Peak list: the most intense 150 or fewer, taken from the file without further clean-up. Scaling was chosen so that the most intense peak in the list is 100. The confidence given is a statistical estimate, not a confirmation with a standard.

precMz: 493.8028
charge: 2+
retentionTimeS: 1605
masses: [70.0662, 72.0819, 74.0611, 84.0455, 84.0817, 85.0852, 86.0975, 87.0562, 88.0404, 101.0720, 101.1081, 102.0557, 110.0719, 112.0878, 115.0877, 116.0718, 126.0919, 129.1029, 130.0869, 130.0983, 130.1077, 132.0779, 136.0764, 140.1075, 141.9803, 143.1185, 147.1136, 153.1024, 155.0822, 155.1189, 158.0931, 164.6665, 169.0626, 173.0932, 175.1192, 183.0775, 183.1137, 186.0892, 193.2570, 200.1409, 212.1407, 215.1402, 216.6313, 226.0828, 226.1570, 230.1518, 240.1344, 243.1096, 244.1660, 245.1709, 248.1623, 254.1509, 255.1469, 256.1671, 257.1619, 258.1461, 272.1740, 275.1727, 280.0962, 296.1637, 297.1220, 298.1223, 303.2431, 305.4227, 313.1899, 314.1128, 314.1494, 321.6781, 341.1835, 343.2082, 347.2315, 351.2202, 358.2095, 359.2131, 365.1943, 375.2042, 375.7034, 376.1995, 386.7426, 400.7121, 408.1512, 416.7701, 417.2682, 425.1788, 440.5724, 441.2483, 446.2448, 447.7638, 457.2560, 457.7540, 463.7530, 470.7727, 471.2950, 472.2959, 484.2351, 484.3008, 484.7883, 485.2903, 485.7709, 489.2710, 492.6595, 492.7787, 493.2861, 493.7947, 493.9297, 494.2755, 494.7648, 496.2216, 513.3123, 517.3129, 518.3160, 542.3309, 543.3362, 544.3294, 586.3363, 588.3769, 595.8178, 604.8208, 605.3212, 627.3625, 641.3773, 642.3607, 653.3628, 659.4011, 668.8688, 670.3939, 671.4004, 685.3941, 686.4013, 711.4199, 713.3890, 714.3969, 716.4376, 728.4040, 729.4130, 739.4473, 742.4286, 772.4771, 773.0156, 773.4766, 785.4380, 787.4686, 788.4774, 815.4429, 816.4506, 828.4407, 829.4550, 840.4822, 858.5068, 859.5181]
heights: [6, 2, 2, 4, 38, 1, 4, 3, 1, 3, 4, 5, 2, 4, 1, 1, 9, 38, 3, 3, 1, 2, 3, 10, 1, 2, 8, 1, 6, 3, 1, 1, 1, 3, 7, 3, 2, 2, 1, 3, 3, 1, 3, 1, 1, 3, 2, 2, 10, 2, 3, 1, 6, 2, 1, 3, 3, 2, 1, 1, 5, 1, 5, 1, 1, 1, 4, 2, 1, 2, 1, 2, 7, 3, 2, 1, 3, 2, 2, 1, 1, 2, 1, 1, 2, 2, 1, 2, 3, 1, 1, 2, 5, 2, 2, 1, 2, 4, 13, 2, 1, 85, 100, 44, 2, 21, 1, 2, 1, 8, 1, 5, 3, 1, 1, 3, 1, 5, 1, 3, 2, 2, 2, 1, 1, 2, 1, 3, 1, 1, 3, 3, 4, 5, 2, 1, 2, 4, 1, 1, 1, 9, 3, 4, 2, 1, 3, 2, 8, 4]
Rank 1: KAAGAGK(prop)VTK [low]
Assigned peaks:
147.11: y1
248.16: y2
347.23: y3
588.38: y5
659.40: y6
716.44: y7
787.47: y8
858.51: y9
200.14: b2
739.45: b8
840.48: b9
129.10: y1-18
130.09: y1-17
230.15: y2-18
183.11: b2-17
254.15: b3-17
101.11: a1
485.29: p-17(2+)
72.08: imm(V)
74.06: imm(T)
84.08: imm(K-17)
85.09: imm(K-17) M+1
130.11: y1-18 M+1
788.48: y8 M+1

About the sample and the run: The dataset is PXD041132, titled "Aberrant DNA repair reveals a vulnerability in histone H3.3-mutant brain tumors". Sample: Homo sapiens. Sample details: strain: U2OS; material: cells (histone gel bands from total extract). Proteins were subjected to digestion with trypsin. For these measurements the instrument was Q Exactive HF and fragmentation was done by HCD.